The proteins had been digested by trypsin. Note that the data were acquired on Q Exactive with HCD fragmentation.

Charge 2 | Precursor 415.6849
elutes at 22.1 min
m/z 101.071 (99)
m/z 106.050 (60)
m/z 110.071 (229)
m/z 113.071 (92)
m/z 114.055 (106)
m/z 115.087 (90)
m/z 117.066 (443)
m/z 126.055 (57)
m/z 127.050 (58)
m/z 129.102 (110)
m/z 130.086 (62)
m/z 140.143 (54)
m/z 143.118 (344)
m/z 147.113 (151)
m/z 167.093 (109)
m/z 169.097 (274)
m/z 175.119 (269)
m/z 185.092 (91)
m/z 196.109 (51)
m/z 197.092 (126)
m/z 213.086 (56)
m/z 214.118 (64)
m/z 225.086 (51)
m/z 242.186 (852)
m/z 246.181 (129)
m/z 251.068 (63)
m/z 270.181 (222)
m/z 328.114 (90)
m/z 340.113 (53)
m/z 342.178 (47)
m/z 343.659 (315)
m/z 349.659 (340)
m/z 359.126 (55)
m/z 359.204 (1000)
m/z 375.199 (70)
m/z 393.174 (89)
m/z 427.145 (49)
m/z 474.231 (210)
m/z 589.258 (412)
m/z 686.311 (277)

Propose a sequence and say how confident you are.
* (+57.02)-SPDDPSR (prob. 85%)

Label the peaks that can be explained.
mz,ion
359.20,y3
117.07,a1
589.26,y5
343.66,y6++
686.31,y6
175.12,y1
474.23,y4
185.09,internal-PS
328.11,internal-PDD
214.12,a2
213.09,internal-PD
342.18,y3-NH3

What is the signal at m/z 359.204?
The ion observed at m/z 359.204 is y3. It represents the last 3 residues (PSR), charge 1+.

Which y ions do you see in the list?
y1, y3, y4, y5 and y6.